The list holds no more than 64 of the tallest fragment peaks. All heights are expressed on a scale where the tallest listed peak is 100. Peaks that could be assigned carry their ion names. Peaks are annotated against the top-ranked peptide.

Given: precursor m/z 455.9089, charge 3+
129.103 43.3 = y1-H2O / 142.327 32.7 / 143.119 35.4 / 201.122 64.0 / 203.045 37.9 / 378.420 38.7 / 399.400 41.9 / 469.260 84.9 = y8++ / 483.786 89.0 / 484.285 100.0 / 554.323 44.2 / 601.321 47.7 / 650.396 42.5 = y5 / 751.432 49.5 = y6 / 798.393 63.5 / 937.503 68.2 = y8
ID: NGSGLGETFTVRK, 90%
Modifications: none; Formula: C58H96N18O20; Intensity explained: 33%; Bonds covered: 3 of 12; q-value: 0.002; Residues whose order the peaks leave open: N1-L5, G6-E7, F9-K13

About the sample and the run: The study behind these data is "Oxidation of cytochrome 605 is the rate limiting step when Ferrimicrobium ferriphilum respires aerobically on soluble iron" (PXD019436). Organism(s): Ferrimicrobium acidiphilum DSM 19497. Conditions of this sample: strain: DSM 19497; material: cells. Peptides were generated by digestion with trypsin. The mass spectrometer used was Orbitrap Fusion, with HCD as the fragmentation method.